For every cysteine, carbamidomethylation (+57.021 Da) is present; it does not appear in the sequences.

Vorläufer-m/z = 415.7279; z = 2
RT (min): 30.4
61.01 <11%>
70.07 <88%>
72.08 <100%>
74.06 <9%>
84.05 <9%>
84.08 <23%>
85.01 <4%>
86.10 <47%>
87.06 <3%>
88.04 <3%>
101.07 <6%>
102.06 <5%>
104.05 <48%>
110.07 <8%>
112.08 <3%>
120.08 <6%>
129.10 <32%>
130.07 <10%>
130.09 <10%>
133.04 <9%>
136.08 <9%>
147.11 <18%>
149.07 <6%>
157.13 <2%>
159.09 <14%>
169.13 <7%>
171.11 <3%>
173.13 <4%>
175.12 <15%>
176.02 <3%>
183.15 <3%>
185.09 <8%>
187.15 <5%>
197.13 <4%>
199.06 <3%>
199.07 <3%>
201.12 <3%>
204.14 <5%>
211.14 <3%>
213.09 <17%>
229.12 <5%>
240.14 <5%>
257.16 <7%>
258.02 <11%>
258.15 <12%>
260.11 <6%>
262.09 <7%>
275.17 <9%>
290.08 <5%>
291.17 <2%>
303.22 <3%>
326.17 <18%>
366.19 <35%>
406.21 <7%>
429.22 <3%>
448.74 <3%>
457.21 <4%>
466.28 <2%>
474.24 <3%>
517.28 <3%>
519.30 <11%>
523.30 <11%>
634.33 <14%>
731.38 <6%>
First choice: VPDLMQK, very high
Modifications: none; Chemical formula: C36H63N9O11S; Intensity explained: 73%; Bond coverage: 6 of 6; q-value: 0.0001; Source protein: Exonuclease SbcC (KsCSTR_07100, Q1PZM2); Residues: 57-63; Taxon: Kuenenia stuttgartiensis; Precursor neutral mass: 829.441 Da
Assigned peaks: 70.07 = imm(P); 72.08 = imm(V); 84.05 = imm(Q-NH3); 84.08 = imm(K-NH3); 86.10 = imm(L/I); 88.04 = imm(D); 101.07 = imm(Q); 104.05 = imm(M); 129.10 = y1-H2O; 130.09 = y1-NH3; 147.11 = y1; 169.13 = a2; 185.09 = int(PD-CO); 197.13 = b2; 201.12 = int(DL-CO); 213.09 = int(PD); 229.12 = int(DL); 257.16 = y2-H2O; 258.15 = y2-NH3; 260.11 = int(MQ); 275.17 = y2; 326.17 = int(PDL); 366.19 = y6 2+; 406.21 = y3; 457.21 = int(PDLM); 519.30 = y4; 634.33 = y5; 731.38 = y6

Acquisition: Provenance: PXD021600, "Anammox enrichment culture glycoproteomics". The study's record names Candidatus Kuenenia stuttgartensis and Candidatus Brocadia sapporoensis. Conditions of this sample: material: enrichment culture biomass. Digestion was done with trypsin. Precursors were fragmented using HCD; instrument: Q Exactive.